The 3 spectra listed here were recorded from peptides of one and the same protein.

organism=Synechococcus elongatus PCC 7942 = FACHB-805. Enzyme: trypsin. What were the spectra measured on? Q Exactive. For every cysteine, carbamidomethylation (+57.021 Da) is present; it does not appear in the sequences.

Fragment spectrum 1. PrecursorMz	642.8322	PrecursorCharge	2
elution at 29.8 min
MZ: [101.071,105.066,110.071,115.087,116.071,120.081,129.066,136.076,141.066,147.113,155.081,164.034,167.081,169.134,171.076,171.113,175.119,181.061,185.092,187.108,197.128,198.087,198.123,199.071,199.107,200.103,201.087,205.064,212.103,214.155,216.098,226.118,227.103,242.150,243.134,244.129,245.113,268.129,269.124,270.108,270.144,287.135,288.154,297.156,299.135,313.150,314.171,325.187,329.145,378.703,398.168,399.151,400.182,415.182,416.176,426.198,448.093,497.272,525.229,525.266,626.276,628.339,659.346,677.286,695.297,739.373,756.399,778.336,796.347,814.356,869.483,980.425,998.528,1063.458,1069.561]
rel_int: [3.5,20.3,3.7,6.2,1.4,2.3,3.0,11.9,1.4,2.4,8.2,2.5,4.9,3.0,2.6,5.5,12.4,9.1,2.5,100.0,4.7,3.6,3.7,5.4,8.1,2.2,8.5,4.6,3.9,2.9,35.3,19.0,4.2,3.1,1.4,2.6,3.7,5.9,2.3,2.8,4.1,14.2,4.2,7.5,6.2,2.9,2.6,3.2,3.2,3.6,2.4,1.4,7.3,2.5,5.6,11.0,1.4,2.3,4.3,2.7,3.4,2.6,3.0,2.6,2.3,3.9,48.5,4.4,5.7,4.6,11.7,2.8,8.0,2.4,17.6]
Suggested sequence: SQAELPVQQER - very high
Annotated peaks: 101.071 = imm Q; 175.119 = y1; 198.087 = b2-18; 199.071 = b2-17; 216.098 = b2; 269.124 = b3-18; 270.108 = b3-17; 287.135 = b3; 314.171 = int(AEL); 325.187 = int(PVQ); 329.145 = int(QAE); 378.703 = y6^2+; 398.168 = b4-18; 399.151 = b4-17; 416.176 = b4; 659.346 = y5; 739.373 = y6-17; 756.399 = y6; 869.483 = y7; 998.528 = y8; 1069.561 = y9

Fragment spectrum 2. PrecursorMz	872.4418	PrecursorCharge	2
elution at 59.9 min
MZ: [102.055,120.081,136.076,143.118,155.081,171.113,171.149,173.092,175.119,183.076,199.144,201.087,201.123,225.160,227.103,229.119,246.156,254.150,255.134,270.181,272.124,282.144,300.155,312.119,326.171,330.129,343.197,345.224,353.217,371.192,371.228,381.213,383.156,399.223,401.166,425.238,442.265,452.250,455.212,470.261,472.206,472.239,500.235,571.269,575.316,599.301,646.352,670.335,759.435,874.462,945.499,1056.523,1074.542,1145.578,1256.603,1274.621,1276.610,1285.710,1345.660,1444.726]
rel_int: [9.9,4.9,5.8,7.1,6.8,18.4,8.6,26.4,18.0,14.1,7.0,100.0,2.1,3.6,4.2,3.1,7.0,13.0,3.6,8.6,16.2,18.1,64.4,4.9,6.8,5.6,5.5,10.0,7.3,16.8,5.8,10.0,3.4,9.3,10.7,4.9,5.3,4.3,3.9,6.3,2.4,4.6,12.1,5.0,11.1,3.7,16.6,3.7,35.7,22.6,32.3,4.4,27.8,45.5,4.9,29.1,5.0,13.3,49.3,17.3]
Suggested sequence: EAVVAEAEADIATEVAR - very high
Annotated peaks: 102.055 = a1; 143.118 = int(AV-28); 171.113 = int(AV); 171.149 = int(VV-28); 173.092 = a2; 175.119 = y1; 183.076 = b2-18; 199.144 = int(VV); 201.087 = b2; 201.123 = int(DI-28); 229.119 = int(DI); 246.156 = y2; 270.181 = int(AVV); 272.124 = int(AEA); 282.144 = b3-18; 300.155 = b3; 312.119 = int(EAE-18); 330.129 = int(EAE); 345.224 = y3; 371.192 = int(VAEA); 371.228 = a4; 381.213 = b4-18; 399.223 = b4; 401.166 = int(AEAE); 442.265 = a5; 452.250 = b5-18; 470.261 = b5; 575.316 = y5; 599.301 = b6; 646.352 = y6; 670.335 = b7; 759.435 = y7; 874.462 = y8; 945.499 = y9; 1056.523 = y10-18; 1074.542 = y10; 1145.578 = y11; 1256.603 = y12-18; 1274.621 = y12; 1345.660 = y13; 1444.726 = y14

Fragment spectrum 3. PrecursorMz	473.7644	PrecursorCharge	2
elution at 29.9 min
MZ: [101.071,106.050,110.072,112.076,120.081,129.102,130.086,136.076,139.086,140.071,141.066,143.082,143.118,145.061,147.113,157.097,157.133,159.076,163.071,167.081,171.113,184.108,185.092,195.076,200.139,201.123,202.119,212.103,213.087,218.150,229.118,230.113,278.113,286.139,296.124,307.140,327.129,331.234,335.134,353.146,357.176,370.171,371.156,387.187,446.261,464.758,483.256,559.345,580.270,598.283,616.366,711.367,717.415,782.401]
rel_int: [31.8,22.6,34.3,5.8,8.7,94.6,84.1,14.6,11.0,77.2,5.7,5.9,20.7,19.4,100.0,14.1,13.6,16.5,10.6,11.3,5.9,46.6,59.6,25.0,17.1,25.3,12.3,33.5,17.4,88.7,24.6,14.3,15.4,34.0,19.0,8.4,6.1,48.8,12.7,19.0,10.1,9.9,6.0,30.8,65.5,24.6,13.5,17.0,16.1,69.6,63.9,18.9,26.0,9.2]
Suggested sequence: QTTGIDLAK - very high
Annotated peaks: 101.071 = a1; 129.102 = y1-18; 130.086 = y1-17; 141.066 = int(TG-18); 143.118 = int(GI-28); 147.113 = y1; 159.076 = int(TG); 171.113 = int(GI); 200.139 = y2-18; 201.123 = y2-17; 202.119 = a2; 212.103 = b2-18; 213.087 = b2-17; 218.150 = y2; 229.118 = int(ID); 230.113 = b2; 286.139 = int(GID); 331.234 = y3; 370.171 = b4-18; 371.156 = b4-17; 387.187 = int(TGID); 446.261 = y4; 464.758 = parent-18^2+; 483.256 = b5-18; 559.345 = y5; 598.283 = b6-18; 616.366 = y6; 711.367 = b7-18; 717.415 = y7; 782.401 = b8-18

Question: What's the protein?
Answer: Band 7 protein (SEA0027, Q54704).

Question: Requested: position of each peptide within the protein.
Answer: EAVVAEAEADIATEVAR (257-273), SQAELPVQQER (274-284), QTTGIDLAK (393-401).

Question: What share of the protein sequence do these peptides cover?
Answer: 37 of 414 residues covered (9%).